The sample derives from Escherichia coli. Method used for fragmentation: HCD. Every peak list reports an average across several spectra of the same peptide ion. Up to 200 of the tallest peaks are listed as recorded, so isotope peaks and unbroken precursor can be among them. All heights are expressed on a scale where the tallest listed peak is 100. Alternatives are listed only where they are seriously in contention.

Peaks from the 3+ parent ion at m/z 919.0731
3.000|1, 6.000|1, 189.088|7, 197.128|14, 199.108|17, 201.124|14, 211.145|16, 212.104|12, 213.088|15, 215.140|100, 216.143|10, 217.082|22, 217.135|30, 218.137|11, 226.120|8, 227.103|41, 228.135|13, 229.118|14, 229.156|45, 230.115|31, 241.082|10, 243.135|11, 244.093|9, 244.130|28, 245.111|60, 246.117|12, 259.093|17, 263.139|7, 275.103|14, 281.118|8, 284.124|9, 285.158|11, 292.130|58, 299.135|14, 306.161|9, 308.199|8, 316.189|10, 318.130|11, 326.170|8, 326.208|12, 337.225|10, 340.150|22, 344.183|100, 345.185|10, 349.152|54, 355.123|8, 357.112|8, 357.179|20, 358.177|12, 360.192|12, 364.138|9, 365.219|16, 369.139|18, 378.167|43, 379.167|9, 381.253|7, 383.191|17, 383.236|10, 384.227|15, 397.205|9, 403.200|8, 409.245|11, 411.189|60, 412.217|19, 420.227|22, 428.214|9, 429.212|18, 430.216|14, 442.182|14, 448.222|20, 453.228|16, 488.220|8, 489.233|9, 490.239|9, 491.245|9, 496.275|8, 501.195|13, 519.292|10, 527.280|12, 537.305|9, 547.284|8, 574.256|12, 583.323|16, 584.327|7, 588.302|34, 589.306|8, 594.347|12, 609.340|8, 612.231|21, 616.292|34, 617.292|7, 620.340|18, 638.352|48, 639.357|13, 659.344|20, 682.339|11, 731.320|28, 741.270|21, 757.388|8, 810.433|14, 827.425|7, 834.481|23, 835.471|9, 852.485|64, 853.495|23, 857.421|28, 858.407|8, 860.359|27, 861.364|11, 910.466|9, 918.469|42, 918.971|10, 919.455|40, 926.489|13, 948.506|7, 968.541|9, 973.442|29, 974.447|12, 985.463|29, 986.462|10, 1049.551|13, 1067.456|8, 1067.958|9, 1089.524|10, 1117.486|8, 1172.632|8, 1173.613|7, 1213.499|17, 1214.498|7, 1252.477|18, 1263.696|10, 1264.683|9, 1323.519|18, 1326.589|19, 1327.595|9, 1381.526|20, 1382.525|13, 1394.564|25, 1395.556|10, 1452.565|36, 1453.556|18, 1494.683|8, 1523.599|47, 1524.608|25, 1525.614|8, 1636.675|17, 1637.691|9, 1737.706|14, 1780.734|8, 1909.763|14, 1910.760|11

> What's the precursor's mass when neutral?
M = (m/z − 1.00728) × 3 = 2754.197 Da.

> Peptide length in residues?
Residue count: 22.

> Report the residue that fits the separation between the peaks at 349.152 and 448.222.
With a residue mass of 99.068, valine (V) matches the gap of 99.070.

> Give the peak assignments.
275.10 b2-NH3, 285.16 internal QGV, 292.13 b2, 306.16 y2, 349.15 b3, 357.18 internal GLEG, 384.23 internal QGVV, 420.23 a4, 442.18 internal YFM, 448.22 b4, 453.23 y3, 519.29 a5, 547.28 b5, 616.29 y4, 617.29 y4 M+1, 731.32 y5, 860.36 y6, 861.36 y6 M+1, 973.44 y7, 974.45 y7 M+1, 1067.46 y16-H2O(2+), 1067.96 y16-H2O(2+) M+1, 1381.53 y8, 1382.53 y8 M+1, 1452.57 y9, 1453.56 y9 M+1, 1523.60 y10, 1524.61 y10 M+1, 1525.61 y10 M+2, 1636.68 y11, 1637.69 y11 M+1, 1737.71 y12, 1909.76 y14, 1910.76 y14 M+1

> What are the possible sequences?
YQGVVGLEGDTLAAC(+305.07)LEDYFMR
Confidence: 99%

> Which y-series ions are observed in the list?
y2, y3, y4, y5, y6, y7, y8, y9, y10, y11, y12 and y14.